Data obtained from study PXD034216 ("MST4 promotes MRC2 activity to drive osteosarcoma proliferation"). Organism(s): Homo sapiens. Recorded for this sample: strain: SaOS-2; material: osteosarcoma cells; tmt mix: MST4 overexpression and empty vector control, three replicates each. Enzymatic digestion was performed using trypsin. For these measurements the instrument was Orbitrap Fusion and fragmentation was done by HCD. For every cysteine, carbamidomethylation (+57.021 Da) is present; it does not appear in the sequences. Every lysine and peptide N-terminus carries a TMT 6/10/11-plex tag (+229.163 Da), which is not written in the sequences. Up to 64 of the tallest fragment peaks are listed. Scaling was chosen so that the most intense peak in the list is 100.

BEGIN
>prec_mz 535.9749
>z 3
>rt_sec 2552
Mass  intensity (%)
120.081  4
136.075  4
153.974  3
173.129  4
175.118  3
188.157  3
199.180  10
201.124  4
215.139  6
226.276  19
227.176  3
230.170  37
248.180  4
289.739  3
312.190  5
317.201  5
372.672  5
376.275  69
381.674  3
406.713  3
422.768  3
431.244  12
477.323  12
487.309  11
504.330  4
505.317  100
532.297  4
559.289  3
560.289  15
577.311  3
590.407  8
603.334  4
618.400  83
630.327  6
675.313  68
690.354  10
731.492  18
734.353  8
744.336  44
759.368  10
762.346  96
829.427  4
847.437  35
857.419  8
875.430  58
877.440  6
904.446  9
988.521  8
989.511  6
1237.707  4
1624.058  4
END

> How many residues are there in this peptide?
Residues: 10.

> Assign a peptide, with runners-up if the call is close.
SNEDSLILEK
Estimated confidence: firm, 99%
Lower-ranked matches: none close

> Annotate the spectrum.
m/z 376.275: y1 +K
m/z 505.317: y2 +E
m/z 618.400: y3 +L
m/z 731.492: y4 +I
m/z 317.201: b1 +S
m/z 431.244: b2 +N
m/z 560.289: b3 +E
m/z 675.313: b4 +D
m/z 762.346: b5 +S
m/z 875.430: b6 +L
m/z 988.521: b7 +I
m/z 487.309: y2-H2O
m/z 744.336: b5-H2O
m/z 857.419: b6-H2O
m/z 532.297: a3
m/z 734.353: a5
m/z 847.437: a6
m/z 173.129: int. SL-CO
m/z 199.180: int. LI-CO
m/z 201.124: int. SL
m/z 227.176: int. LI
m/z 230.170: whole tag